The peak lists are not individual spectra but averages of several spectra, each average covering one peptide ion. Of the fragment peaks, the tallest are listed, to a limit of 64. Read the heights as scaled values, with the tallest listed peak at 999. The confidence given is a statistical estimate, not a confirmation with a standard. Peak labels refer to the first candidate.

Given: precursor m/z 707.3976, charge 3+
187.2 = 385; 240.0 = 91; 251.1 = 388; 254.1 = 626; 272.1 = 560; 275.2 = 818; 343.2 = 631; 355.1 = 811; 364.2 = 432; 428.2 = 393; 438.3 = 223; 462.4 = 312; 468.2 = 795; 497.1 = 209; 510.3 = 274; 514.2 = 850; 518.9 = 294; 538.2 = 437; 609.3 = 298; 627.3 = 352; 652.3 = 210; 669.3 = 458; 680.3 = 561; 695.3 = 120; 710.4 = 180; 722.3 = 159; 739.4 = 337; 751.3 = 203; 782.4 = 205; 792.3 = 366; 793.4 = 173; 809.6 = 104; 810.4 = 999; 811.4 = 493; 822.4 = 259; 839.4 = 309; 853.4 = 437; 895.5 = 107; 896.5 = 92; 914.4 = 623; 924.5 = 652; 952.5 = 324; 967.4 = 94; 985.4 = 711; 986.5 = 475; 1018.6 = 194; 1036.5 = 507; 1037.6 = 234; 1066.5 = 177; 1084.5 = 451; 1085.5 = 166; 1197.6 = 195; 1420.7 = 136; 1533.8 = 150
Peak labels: 514.2 (y4) | 627.3 (y5) | 914.4 (y8) | 985.4 (y9) | 1084.5 (y10) | 1197.6 (y11) | 272.1 (b3) | 739.4 (b8) | 810.4 (b9) | 462.4 (b10(2+)) | 1036.5 (b11) | 518.9 (b11(2+)) | 497.1 (y4-NH3) | 609.3 (y5-H2O) | 722.3 (y6-H2O) | 967.4 (y9-H2O) | 1066.5 (y10-H2O) | 254.1 (b3-H2O) | 438.3 (b5-H2O) | 1018.6 (b11-H2O) | 187.2 (a2) | 782.4 (a9) | 895.5 (a10) | 510.3 (b11-H2O(2+) or b11-NH3(2+)) | 811.4 (b9 isotope) | 986.5 (y9 isotope) | 1037.6 (b11 isotope) | 1085.5 (y10 isotope)
Call: LTGLAPADAILVASSILHMLN
P(correct): 0.90
PTMs: none | Intensity explained: 52%

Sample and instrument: Sampled organism(s): Zea mays. Which fragmentation method? HCD. Low-resolution MS/MS; allow 0.5 m/z on fragment masses.